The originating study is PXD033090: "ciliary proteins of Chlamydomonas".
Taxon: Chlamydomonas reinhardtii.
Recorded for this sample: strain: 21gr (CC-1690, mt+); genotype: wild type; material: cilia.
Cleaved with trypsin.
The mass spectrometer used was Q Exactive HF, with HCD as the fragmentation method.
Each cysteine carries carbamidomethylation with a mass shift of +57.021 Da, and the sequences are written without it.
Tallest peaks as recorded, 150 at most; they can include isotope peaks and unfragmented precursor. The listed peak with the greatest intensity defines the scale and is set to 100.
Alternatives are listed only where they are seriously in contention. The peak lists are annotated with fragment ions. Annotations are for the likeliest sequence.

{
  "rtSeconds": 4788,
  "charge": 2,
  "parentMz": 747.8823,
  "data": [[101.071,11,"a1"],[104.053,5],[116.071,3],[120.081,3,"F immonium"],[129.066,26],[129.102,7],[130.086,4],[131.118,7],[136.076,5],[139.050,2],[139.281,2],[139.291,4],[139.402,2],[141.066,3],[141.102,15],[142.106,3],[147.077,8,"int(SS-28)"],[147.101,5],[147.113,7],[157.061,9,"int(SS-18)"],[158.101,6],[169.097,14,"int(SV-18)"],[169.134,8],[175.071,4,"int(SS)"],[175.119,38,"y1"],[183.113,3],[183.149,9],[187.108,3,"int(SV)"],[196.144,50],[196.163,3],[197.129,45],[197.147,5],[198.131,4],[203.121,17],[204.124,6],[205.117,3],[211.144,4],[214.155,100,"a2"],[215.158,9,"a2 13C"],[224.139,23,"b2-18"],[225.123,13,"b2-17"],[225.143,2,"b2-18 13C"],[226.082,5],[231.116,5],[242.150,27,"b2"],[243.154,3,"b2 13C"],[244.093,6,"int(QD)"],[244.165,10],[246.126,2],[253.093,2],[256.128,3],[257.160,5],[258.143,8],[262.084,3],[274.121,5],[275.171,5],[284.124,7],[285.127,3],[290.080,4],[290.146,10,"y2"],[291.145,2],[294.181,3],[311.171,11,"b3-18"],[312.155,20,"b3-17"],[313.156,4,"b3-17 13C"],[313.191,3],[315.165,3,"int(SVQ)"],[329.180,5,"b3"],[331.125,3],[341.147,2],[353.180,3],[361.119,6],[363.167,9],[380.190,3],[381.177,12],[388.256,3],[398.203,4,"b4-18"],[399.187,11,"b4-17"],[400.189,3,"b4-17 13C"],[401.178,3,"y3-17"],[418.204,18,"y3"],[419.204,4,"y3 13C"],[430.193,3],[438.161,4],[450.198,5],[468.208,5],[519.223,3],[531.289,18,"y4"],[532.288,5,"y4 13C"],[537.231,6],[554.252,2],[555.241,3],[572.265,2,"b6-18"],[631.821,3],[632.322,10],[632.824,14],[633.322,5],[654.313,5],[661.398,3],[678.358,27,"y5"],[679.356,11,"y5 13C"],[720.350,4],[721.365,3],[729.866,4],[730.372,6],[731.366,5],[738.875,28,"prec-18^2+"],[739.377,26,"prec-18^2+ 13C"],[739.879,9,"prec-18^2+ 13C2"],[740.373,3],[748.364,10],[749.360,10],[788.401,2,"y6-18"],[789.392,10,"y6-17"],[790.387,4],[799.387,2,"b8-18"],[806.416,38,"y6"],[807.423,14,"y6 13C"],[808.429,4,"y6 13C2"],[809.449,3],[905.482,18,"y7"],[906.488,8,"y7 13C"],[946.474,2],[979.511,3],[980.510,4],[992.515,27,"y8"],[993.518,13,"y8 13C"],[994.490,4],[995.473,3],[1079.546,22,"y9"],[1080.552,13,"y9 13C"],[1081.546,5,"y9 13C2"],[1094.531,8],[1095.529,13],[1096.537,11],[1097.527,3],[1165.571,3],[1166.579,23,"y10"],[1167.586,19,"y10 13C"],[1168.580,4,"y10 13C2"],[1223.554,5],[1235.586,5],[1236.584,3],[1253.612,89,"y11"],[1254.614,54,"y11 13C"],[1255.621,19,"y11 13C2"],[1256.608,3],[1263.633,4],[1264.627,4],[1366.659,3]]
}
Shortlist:
1. QISSSSVQFLQDR (99%)
Modified residues: none
Formula: C63H103N19O23
Calculated monoisotopic mass: 1493.7474 Da
Mass error: +1.8 ppm
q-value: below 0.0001
Source protein: Flagellar associated protein (CHLRE_02g081050v5, A0A2K3E0J7)